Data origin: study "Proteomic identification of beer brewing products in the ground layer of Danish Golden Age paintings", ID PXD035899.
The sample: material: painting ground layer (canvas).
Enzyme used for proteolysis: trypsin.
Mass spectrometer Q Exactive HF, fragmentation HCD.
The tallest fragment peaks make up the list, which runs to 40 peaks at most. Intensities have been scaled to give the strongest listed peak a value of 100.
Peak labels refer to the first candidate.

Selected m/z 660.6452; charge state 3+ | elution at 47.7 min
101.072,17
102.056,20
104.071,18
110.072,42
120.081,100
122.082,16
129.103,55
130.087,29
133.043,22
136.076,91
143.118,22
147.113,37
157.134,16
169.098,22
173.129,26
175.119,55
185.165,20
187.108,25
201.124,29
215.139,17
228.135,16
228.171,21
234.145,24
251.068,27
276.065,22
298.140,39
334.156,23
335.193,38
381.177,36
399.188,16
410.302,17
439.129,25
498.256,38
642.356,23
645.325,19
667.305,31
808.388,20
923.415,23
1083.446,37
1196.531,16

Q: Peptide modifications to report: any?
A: Yes, it carries carbamidomethylation on C10.

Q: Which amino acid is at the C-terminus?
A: Lysine [K].

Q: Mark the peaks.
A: 147.113 is y1 +K, 234.145 is y2 +S, 335.193 is y3 +T, 498.256 is y4 +Y, 645.325 is y5 +F, 808.388 is y6 +Y, 923.415 is y7 +D, 1083.446 is y8 +C(+57.02), 1196.531 is y9 +I, 129.103 is y1-H2O, 130.087 is y1-NH3, 667.305 is b7-H2O, 101.072 is a1, 169.098 is AP internal, 173.129 is TV-CO internal, 201.124 is TV internal, 276.065 is C(+57.02)D internal, 298.140 is PAE internal, 399.188 is PAET internal, 439.129 is C(+57.02)DY internal, 102.056 is imm E, 120.081 is imm F, 133.043 is imm C(cam), 136.076 is imm Y

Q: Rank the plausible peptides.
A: QSAPAETVIC(+57.02)DYFYTSK
Estimated probability: 0.99

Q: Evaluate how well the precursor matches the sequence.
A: The calculated m/z is 660.6400, so the error is +7.8 ppm.

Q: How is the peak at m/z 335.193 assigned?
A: At m/z 335.193 the ion is y3, which denotes the last 3 residues (TSK), charge 1+.